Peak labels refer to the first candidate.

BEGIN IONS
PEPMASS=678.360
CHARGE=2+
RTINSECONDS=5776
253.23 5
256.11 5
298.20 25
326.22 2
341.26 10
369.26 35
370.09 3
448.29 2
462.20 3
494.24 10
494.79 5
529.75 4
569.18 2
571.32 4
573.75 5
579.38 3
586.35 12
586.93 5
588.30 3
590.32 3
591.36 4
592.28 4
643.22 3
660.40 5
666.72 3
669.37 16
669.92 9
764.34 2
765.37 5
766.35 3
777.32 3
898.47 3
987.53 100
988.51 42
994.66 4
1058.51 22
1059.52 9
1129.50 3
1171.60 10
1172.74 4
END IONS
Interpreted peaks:
b3	298.20
a4	341.26
b4	369.26
b4 iso1	370.09
b5-H2O	448.29
y3	462.20
y8 2+	494.24
y9 2+	529.75
b6	579.38
y10 2+	586.35
y4	591.36
precursor-H2O 2+	669.37
b8	765.37
b8 iso1	766.35
y6	777.32
y8	987.53
y8 iso1	988.51
y9	1058.51
y9 iso1	1059.52
y10	1171.60
y10 iso1	1172.74
Putative peptide: ALLAPLDAEWEK (confidence 99%)
PTMs: none
Elemental formula: C63H98N14O19
Monoisotopic mass: 1354.7133 Da
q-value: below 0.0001
Protein: Protein transport protein SEC24 (AB1Y20_013428, A0AB34IH90)
Protein positions: 660-671
Organism: Prymnesium parvum
Precursor neutral mass: 1354.705 Da

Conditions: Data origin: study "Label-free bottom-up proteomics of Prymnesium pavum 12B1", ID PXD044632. Sample species: Prymnesium parvum. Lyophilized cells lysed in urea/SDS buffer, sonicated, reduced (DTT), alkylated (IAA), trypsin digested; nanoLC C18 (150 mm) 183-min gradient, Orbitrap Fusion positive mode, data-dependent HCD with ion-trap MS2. Sample details: strain: 12B1; material: lyophilized cell pellet; extract: tryptic peptides (urea/SDS lysate). Digestion: trypsin. The spectra come from Orbitrap Fusion, and fragmentation was by CID. Fragment masses are of low resolution, good to about 0.5 m/z.